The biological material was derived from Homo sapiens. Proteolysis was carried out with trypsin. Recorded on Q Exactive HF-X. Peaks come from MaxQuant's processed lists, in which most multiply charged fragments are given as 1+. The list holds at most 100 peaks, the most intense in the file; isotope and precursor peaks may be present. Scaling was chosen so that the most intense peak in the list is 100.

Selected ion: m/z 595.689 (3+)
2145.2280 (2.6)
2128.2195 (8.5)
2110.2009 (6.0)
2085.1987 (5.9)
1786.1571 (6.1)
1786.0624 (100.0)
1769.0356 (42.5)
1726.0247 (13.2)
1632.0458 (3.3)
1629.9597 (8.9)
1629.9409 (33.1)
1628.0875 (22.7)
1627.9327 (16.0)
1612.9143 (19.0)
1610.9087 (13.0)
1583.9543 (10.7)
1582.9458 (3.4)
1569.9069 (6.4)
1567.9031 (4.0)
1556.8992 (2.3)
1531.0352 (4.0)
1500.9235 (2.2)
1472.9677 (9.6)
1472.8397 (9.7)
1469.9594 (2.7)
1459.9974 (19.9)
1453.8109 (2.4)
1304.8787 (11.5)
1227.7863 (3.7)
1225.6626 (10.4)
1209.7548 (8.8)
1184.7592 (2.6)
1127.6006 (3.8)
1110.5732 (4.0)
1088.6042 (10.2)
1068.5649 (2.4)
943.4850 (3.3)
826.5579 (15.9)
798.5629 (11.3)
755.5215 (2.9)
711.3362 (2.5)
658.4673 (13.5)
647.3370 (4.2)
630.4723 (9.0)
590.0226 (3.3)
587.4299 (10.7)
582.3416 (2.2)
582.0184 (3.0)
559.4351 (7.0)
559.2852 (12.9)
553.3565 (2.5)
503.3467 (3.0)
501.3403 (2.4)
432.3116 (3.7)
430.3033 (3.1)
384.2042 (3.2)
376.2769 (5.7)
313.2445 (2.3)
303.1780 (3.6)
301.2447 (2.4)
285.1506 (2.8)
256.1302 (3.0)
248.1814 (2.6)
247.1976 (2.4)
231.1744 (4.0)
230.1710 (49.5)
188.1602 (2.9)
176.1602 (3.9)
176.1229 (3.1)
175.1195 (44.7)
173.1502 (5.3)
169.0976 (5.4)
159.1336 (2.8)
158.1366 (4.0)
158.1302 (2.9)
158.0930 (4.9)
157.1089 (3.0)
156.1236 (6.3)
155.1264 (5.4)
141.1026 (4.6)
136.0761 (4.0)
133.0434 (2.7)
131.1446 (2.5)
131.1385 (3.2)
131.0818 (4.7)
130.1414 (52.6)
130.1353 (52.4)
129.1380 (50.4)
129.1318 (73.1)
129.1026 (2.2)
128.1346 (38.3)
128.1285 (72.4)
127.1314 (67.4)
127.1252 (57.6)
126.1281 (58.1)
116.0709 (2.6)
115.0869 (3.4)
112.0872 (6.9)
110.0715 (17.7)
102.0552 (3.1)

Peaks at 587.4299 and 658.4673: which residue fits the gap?
A gap of 71.0374 fits alanine (A), residue mass 71.0371.

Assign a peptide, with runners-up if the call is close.
(+229.16)-K(+229.16)APAPFRPASER
Estimated confidence: confident, 99%

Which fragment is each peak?
102.0552 is immonium E; 112.0872 is immonium R-NH3; 126.1281 is reporter; 127.1252 is reporter; 127.1314 is reporter; 128.1285 is reporter; 128.1346 is reporter; 129.1318 is reporter; 129.1380 is reporter; 130.1353 is reporter; 130.1414 is reporter; 131.1385 is reporter; 131.1446 is reporter; 157.1089 is y1-H2O+; 158.0930 is y1-NH3+; 175.1195 is y1+; 176.1229 is y1+ isotope; 230.1710 is intact tag; 231.1744 is intact tag isotope; 559.2852 is y5+; 559.4351 is a1+; 587.4299 is b1+; 630.4723 is a2+; 658.4673 is b2+; 755.5215 is b3+; 798.5629 is a4+; 826.5579 is b4+; 1110.5732 is y10-NH3+; 1127.6006 is y10+; 1209.7548 is b7-NH3+

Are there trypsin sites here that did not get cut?
1 missed, following K1.

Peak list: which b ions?
b1, b2, b3 and b4.

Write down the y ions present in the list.
y1, y5 and y10.